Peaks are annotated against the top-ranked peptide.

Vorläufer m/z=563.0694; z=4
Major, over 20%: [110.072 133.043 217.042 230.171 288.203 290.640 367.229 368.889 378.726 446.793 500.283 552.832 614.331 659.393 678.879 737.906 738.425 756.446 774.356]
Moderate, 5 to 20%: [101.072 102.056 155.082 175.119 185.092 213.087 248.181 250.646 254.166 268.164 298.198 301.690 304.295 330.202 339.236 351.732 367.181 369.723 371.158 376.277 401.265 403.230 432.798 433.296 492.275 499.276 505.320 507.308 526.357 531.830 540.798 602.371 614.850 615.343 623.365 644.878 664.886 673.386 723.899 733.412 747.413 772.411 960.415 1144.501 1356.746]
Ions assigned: {"y1+ +K[+229.1629]": 376.277, "y2+ +E": 505.320, "y3+ +P": 602.371, "y3++": 301.690, "y4+ +G": 659.393, "y4++": 330.202, "y5+ +P": 756.446, "y5++": 378.726, "b2++ +[+229.1629]-K[+229.1629]D": 351.732, "b3++ +V": 401.265, "b5++ +PD": 507.308, "b7++ +SQ": 614.850, "b8+ +Q": 1356.746, "b8++": 678.879, "b9++ +H": 747.413, "y5-H2O+": 738.425, "y5-H2O++": 369.723, "immonium Q": 101.072, "immonium E": 102.056, "immonium H": 110.072, "intact tag": 230.171}
First choice: [+229.1629]-K[+229.1629]DVPDSQQHPGPEK[+229.1629], 99%
Mass error: +2.9 ppm; Backbone bonds with an ion: 10 of 13; Observed mass: 2248.248 Da; Order not fixed by the main ion series: K1-D2, P4-D5, S6-Q7

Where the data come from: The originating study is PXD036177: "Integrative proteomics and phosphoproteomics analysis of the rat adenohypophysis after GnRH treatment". The sample comes from Rattus norvegicus. The enzyme used for digestion was trypsin. Run on Q Exactive HF, fragmented with HCD.